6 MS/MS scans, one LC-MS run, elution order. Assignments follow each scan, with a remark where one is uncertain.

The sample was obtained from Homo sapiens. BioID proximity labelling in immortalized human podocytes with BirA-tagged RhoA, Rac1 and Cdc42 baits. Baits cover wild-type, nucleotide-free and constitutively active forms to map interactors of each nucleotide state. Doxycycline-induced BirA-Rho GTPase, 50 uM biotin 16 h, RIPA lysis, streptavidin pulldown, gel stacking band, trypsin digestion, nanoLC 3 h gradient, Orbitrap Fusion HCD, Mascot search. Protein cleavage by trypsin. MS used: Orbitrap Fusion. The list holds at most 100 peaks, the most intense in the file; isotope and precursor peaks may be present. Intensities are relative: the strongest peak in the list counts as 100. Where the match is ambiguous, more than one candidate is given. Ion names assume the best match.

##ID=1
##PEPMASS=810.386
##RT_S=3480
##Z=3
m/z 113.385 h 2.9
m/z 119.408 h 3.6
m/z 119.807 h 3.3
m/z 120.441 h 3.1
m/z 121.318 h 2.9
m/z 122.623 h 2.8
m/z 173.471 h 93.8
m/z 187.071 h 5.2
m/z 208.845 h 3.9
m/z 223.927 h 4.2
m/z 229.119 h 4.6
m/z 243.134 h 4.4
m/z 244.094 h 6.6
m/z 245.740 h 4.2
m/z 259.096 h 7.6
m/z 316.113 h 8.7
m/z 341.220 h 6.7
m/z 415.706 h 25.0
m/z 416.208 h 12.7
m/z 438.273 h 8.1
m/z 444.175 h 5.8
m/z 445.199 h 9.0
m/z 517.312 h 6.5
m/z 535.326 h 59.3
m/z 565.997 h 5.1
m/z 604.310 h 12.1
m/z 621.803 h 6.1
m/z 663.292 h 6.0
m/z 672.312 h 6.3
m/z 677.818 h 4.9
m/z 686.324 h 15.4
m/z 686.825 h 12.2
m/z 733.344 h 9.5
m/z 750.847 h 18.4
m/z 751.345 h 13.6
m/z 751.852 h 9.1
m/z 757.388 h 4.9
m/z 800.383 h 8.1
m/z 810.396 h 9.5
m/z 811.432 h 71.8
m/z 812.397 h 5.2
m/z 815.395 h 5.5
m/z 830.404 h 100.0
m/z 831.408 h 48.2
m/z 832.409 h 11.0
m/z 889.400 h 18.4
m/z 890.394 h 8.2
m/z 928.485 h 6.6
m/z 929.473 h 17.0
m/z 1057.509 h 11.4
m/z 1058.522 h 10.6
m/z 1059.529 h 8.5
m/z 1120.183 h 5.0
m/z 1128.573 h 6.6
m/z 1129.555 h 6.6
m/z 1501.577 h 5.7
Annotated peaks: 604.310 y7, 733.344 y8 +E, 830.404 y9 +P, 415.706 y9++, 929.473 y10 +V, 815.395 b7, 928.485 b8 +L, 1057.509 b9 +E, 1128.573 b10 +A, 621.803 b12++ +GG, 686.324 b13++ +E, 750.847 b14++ +E, 800.383 b15++ +V, 812.397 y9-H2O, 677.818 b13-NH3++, 187.071 AD internal, 229.119 DL internal, 243.134 LE internal, 244.094 GGE internal, 259.096 EE internal, 316.113 EAD internal, 444.175 QEAD internal, 416.208 y9++ isotope, 686.825 b13++ isotope, 751.345 b14++ isotope, 751.852 b14++ 2nd isotope, 831.408 y9 isotope, 832.409 y9 2nd isotope
Top candidate: KK[Carboxymethyl]GQEADLEAGGEEVPEANGSAGK
Posterior probability: 20%
Also possible: K[Carboxymethyl]KGQEADLEAGGEEVPEANGSAGK 15%
Too few site-determining ions to place the modification firmly.

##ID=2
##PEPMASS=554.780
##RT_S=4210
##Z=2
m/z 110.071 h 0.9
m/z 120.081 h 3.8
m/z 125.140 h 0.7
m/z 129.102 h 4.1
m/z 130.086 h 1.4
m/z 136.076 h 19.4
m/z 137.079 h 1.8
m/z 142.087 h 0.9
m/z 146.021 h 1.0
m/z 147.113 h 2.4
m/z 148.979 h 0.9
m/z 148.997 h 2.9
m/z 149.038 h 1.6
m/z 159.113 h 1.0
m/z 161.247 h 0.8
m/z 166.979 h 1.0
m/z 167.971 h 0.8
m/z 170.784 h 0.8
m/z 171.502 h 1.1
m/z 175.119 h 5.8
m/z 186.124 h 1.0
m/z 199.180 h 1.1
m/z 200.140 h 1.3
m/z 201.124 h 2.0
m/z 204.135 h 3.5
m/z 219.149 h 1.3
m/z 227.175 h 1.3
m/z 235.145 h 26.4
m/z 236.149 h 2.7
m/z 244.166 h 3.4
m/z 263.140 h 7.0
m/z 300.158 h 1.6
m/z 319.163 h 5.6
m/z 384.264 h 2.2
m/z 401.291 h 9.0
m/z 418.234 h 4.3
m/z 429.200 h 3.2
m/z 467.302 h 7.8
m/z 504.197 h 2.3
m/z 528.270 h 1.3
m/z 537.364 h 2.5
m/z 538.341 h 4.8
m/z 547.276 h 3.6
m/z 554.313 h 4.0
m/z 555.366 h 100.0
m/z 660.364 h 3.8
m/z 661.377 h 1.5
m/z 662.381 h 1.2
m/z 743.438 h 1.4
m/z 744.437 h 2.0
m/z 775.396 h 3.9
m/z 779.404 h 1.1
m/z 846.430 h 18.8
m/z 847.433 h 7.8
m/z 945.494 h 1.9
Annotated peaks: 147.113 y1 +K, 204.135 y2 +G, 319.163 y3 +D, 418.234 y4 +V, 547.276 y5 +E, 660.364 y6 +I, 775.396 y7 +D, 846.430 y8 +A, 945.494 y9 +V, 263.140 b2 +YV, 129.102 y1-H2O, 130.086 y1-NH3, 186.124 y2-H2O, 235.145 a2, 300.158 ADI internal, 429.200 ADIE internal, 136.076 Imm-Y, 137.079 Imm-Y isotope, 236.149 a2 isotope, 847.433 y8 isotope
Top candidate: YVADIEVDGK
Posterior probability: 99%
Also possible: none found
Molecular formula: C49H77N11O18 | Theoretical neutral mass: 1107.5448 Da | Intensity explained: 41% | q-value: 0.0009

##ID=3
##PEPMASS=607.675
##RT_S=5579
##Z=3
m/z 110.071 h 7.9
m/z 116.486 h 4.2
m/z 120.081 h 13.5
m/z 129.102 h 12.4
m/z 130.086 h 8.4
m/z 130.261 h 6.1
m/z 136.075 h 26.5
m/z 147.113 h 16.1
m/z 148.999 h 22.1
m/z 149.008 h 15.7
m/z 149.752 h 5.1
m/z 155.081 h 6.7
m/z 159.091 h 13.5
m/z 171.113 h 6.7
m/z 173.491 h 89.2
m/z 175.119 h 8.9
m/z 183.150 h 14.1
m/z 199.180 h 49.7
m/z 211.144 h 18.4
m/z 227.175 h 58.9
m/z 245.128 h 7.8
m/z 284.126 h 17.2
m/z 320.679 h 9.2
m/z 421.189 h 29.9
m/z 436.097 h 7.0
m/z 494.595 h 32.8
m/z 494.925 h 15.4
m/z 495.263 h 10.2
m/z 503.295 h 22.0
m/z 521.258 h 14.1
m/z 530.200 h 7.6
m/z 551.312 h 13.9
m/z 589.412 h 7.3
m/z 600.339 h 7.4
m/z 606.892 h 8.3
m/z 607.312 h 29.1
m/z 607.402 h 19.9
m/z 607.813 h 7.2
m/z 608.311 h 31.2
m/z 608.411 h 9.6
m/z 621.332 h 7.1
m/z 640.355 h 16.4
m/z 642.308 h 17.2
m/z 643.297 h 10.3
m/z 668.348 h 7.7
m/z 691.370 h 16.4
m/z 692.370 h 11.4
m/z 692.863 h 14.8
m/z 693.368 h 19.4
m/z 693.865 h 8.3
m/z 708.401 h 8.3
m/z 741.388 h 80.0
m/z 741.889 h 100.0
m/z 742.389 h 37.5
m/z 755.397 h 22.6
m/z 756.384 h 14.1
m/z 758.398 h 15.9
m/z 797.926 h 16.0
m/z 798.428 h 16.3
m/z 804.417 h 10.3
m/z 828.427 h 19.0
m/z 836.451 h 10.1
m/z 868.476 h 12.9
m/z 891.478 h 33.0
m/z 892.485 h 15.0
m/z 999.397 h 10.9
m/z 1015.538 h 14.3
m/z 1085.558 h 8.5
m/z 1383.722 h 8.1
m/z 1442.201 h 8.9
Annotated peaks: 147.113 y1 +K, 521.258 y5, 691.370 y7 +AV, 828.427 y8 +H, 1085.558 y10 +AK[Carboxymethyl], 692.863 y13++ +GEL, 741.388 y14++ +P, 494.595 y14+++, 797.926 y15++ +L, 227.175 b2 +LL, 129.102 y1-H2O, 130.086 y1-NH3, 199.180 a2, 284.126 PGE internal, 110.071 Imm-H, 494.925 y14+++ isotope, 495.263 y14+++ 2nd isotope, 692.370 y7 isotope, 693.368 y13++ isotope, 693.865 y13++ 2nd isotope, 741.889 y14++ isotope, 742.389 y14++ 2nd isotope, 798.428 y15++ isotope
Top candidate: LLLPGELAK[Carboxymethyl]HAVSEGTK
Posterior probability: 75%
Also possible: none found

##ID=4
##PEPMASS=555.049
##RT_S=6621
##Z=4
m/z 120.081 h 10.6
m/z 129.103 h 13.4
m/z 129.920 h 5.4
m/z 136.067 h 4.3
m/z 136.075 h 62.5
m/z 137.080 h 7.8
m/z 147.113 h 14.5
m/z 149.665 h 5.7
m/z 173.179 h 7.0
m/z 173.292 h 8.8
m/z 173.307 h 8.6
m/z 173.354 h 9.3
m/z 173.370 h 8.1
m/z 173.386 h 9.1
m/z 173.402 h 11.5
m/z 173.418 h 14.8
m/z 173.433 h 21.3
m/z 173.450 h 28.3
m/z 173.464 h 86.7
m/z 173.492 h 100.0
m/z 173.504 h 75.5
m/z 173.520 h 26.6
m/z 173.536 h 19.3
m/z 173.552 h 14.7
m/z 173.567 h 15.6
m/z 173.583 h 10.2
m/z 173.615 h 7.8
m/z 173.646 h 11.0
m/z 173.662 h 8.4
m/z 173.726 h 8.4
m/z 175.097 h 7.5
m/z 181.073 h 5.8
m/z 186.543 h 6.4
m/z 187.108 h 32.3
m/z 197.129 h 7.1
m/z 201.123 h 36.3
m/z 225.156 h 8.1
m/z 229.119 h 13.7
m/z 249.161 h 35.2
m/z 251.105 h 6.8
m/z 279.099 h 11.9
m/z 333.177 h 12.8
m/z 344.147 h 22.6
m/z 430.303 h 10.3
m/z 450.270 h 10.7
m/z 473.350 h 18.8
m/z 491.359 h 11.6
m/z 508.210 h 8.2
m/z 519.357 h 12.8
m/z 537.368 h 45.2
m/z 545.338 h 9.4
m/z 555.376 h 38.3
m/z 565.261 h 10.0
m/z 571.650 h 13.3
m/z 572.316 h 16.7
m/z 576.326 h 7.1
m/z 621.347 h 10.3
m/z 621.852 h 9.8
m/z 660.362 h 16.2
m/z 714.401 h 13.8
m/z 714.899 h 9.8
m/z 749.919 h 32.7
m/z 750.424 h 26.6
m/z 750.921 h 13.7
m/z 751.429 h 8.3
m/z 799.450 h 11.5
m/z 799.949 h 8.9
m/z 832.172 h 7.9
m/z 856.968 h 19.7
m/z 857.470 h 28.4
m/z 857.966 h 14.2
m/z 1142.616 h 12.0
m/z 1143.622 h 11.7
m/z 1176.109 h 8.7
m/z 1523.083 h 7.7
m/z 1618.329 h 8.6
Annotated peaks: 147.113 y1 +K, 333.177 y3 +GE, 1142.616 y10, 621.347 y11++ +V, 714.401 y12++ +K[Carboxymethyl], 749.919 y13++ +A, 799.450 y14++ +V, 856.968 y15++ +D, 571.650 y15+++, 129.103 y1-H2O, 249.161 a2, 344.147 DID internal, 136.075 Imm-Y, 137.080 Imm-Y isotope, 621.852 y11++ isotope, 714.899 y12++ isotope, 750.424 y13++ isotope, 750.921 y13++ 2nd isotope, 751.429 y13++ 3rd isotope, 799.949 y14++ isotope, 857.470 y15++ isotope, 857.966 y15++ 2nd isotope, 1143.622 y10 isotope
Top candidate: LYDIDVAK[Carboxymethyl]VNTLIRPDGEK
Posterior probability: 40%
Also possible: none found

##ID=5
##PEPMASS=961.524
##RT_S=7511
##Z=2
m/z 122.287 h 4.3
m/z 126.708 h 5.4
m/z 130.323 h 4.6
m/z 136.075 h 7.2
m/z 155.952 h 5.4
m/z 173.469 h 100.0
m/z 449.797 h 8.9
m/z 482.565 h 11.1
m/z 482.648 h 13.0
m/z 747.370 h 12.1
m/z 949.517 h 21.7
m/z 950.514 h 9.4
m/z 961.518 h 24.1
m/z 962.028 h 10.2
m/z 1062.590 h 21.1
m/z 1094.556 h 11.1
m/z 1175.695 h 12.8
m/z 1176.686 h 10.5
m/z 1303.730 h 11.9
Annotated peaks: 949.517 y8, 1062.590 y9 +L, 1175.695 y10 +I, 1303.730 y11 +Q, 747.370 b7, 136.075 Imm-Y, 950.514 y8 isotope
Top candidate: YPASTVQILGAEK[Carboxymethyl]ALFR
Posterior probability: 35%
Also possible: none found

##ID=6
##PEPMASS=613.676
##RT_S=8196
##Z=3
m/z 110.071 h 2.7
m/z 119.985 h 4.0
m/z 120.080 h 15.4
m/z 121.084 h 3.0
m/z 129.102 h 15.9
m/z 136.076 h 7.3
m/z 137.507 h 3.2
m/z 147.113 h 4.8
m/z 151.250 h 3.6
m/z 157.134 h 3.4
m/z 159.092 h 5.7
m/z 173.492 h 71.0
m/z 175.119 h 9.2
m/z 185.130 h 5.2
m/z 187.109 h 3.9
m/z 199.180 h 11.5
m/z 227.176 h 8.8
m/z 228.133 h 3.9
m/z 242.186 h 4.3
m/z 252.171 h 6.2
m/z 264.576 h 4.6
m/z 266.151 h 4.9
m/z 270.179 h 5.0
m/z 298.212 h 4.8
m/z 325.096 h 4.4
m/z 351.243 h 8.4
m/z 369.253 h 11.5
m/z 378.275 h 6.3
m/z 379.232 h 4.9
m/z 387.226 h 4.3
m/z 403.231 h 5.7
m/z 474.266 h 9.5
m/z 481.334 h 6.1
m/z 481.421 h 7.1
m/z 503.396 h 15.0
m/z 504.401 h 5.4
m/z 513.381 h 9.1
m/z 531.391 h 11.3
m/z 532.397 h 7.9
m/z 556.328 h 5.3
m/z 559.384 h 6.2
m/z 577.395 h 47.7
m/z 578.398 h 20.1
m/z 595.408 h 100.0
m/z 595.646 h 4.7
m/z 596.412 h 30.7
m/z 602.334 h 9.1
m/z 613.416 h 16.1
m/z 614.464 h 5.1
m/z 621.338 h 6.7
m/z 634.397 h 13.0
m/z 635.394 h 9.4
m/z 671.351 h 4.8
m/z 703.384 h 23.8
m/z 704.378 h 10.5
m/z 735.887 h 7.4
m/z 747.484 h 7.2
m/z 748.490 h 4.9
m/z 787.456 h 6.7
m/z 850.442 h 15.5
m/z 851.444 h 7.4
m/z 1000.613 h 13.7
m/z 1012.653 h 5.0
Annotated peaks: 175.119 y1 +R, 403.231 y3 +LD, 474.266 y4 +A, 602.334 y5 +Q, 703.384 y6 +T, 850.442 y7 +F, 735.887 y13++, 270.179 b2 +[Formyl]-LK, 369.253 b3 +V, 185.130 b3++, 634.397 b6 +PPA, 747.484 b7 +I, 252.171 b2-H2O, 351.243 b3-H2O, 242.186 a2, 266.151 PPA internal, 621.338 PPAINQ internal, 671.351 PAINQF internal, 120.080 Imm-F, 121.084 Imm-F isotope, 748.490 b7 isotope, 851.444 y7 isotope
Top candidate: [Formyl]-LKVPPAINQFTQALDR
Posterior probability: 85%
Also possible: none found
Molecular formula: C83H135N23O24 | Theoretical neutral mass: 1838.0050 Da | Intensity explained: 26% | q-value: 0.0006 | Protein: Large ribosomal subunit protein eL8 (RPL7A, P62424)